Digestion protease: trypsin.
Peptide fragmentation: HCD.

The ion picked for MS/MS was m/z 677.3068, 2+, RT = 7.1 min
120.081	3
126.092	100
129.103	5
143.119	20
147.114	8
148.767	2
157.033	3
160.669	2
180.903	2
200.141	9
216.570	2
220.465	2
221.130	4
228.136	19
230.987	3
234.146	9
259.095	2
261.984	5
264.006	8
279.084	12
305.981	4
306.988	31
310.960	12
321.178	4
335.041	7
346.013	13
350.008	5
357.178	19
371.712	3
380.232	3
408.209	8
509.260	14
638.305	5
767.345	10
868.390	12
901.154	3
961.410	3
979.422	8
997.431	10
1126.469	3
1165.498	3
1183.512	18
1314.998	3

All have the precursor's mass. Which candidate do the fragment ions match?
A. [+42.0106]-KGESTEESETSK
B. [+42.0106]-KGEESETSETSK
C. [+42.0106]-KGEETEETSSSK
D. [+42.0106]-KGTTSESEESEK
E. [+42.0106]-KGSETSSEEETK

C ([+42.0106]-KGEETEETSSSK).

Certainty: good
Peak labels: 147.114 = y1, 234.146 = y2, 321.178 = y3, 408.209 = y4, 509.260 = y5, 638.305 = y6, 767.345 = y7, 868.390 = y8, 997.431 = y9, 1126.469 = y10, 1183.512 = y11, 228.136 = b2, 357.178 = b3, 129.103 = y1-H2O, 979.422 = y9-H2O, 1165.498 = y11-H2O, 143.119 = a1, 200.141 = a2, 259.095 = int(EE)